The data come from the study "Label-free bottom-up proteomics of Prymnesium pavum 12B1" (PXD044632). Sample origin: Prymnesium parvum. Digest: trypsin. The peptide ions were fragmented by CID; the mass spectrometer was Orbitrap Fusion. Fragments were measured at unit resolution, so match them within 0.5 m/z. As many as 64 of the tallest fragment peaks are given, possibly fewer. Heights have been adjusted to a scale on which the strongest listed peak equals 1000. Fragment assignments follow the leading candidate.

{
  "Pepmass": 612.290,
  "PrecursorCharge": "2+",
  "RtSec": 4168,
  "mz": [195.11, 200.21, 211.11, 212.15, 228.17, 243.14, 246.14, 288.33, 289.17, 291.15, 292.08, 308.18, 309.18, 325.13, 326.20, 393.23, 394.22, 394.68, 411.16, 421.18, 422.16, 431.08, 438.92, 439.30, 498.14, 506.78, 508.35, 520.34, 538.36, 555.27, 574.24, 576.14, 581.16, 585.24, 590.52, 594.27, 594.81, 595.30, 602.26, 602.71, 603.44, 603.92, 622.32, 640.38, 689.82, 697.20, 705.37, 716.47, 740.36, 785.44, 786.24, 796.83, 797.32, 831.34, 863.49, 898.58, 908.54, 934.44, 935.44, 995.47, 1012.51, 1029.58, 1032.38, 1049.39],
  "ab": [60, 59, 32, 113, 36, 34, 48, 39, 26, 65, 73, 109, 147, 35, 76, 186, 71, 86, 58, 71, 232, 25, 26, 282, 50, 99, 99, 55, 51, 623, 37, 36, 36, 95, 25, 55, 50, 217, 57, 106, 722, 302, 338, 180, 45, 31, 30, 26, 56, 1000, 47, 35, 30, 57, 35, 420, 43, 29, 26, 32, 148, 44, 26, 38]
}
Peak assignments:
ion	m/z
y2 +AR	246.14
y4 +DF	508.35
y5 +N	622.32
y6 +Y	785.44
y7 +L	898.58
y8 +N	1012.51
y8++	506.78
y9++ +P	555.27
b2 +NP	212.15
b3 +N	326.20
b4 +L	439.30
b5 +Y	602.26
b6 +N	716.47
b7 +D	831.34
y2-H2O	228.17
y8-NH3	995.47
b2-NH3	195.11
b3-H2O	308.18
b3-NH3	309.18
b4-H2O	421.18
b4-NH3	422.16
b5-NH3	585.24
y3 or y6++	393.23
parent-H2O++	603.44
y6 isotope	786.24
Best match: NPNLYNDFAR
Confidence: 0.99
Modifications: none; Elemental formula: C54H78N16O17; Cleavages seen: 8 of 9; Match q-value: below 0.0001; Organism: Prymnesium parvum; Measured neutral mass: 1222.565 Da; Order not shown by the fragments: A9-R10